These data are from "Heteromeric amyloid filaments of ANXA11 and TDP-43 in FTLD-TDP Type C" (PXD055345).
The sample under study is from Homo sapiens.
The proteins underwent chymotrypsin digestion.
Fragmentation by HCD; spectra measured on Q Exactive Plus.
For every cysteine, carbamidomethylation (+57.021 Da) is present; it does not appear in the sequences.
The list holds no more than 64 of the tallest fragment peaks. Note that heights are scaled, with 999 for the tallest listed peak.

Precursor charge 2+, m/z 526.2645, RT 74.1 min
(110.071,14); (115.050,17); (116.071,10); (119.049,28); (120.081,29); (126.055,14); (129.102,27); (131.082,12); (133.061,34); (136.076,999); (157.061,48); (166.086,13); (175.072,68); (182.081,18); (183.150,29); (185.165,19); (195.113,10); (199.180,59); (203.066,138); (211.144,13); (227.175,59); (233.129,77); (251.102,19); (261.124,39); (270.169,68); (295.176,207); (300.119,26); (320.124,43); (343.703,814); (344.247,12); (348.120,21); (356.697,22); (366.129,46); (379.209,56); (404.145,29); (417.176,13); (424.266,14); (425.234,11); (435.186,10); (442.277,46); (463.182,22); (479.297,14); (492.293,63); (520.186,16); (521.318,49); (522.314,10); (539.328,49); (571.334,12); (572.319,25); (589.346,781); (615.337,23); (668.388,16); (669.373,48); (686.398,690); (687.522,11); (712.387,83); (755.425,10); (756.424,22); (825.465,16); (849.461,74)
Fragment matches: y1 +F (166.086), y3 +GR (379.209), y4 +L (492.293), y5 +P (589.346), y5(2+) (295.176), y6 +P (686.398), y6(2+) (343.703), y7 +Y (849.461), y7(2+) (425.234), b2 +SD (203.066), b3 +Y (366.129), b4 +P (463.182), y5-NH3 (572.319), y6-NH3 (669.373), b3-H2O (348.120), a2 (175.072), a4 (435.186), int PL-CO (183.150), int PP (195.113), int PL (211.144), int YP-CO (233.129), int YP (261.124), int PLGR (424.266), int PPLGR (521.318), immonium F (120.081), immonium Y (136.076)
Proposed peptides:
- SDYPPLGRF | 0.99
Modified residues: none | Formula: C49H70N12O14 | Explained intensity: 83% | Bonds covered: 6 of 8